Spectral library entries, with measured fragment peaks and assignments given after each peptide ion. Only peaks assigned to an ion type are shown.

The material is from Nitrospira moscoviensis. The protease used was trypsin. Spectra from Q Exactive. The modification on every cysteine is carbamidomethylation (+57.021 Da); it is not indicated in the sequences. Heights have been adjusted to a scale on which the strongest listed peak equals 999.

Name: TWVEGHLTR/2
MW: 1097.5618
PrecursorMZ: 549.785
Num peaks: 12
84.045 94 immonium E-H2O
86.096 999 immonium L/I
110.071 979 immonium H
112.086 96 immonium R-NH3
159.090 94 immonium W
175.119 377 y1
260.137 740 a2
288.132 558 b2
371.236 156 y3-H2O
583.328 294 y5
712.368 508 y6
811.434 722 y7
ID confidence: very high, 99%

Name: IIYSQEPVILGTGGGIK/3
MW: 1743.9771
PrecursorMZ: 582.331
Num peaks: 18
129.102 613 y1-H2O
130.085 250 y1-NH3
136.075 716 immonium Y
147.112 263 y1
199.179 737 a2
216.096 147 internal GTG
227.174 376 b2
260.196 100 y2
310.213 129 internal PVI
374.236 100 y4
431.265 158 y5
532.310 104 y6
571.318 144 y7-H2O
589.326 999 y7
702.413 474 y8
734.376 261 b6
815.501 199 y9
1011.630 143 y11
ID confidence: very high, 99%

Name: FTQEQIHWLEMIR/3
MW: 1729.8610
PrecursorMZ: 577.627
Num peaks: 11
120.080 999 immonium F
159.091 117 immonium W
175.118 195 y1
221.126 126 a2
249.121 46 b2
492.757 82 y7++
548.282 72 y4
661.367 114 y5
847.445 150 y6
984.501 163 y7
1097.582 45 y8
ID confidence: very high, 99%

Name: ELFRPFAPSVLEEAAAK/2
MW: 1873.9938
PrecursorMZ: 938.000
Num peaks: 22
129.101 869 y1-H2O
130.085 423 y1-NH3
147.111 585 y1
201.122 664 y2-NH3
214.118 506 internal AAA
215.138 198 a2
218.149 474 y2
243.132 439 b2
289.186 387 y3
360.222 461 y4
546.295 231 b4
563.806 486 b10-H2O++
572.807 375 b10++
629.355 331 b11++
843.456 238 b7-H2O
861.459 383 b7
929.499 227 precursor-NH3++
1144.610 999 b10
1257.706 364 b11
1386.731 342 b12
1515.783 324 b13
1586.792 283 b14
ID confidence: very high, 99%

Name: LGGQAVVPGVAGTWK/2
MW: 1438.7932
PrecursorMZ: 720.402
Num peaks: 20
101.071 291 immonium Q
129.102 181 y1-H2O
147.112 145 y1
159.091 89 immonium W
171.112 285 b2
243.108 229 internal GGQ
254.148 141 internal VPG
257.122 104 internal GQA
285.157 91 internal GVAG
299.173 72 internal QAV
314.145 247 internal GGQA
325.188 88 internal PGVA
356.191 102 b4
382.207 164 internal PGVAG
491.259 179 y4
509.269 82 b6-NH3
562.296 135 y5
797.424 117 y8-H2O
815.439 999 y8
1013.567 120 y10
ID confidence: very high, 99%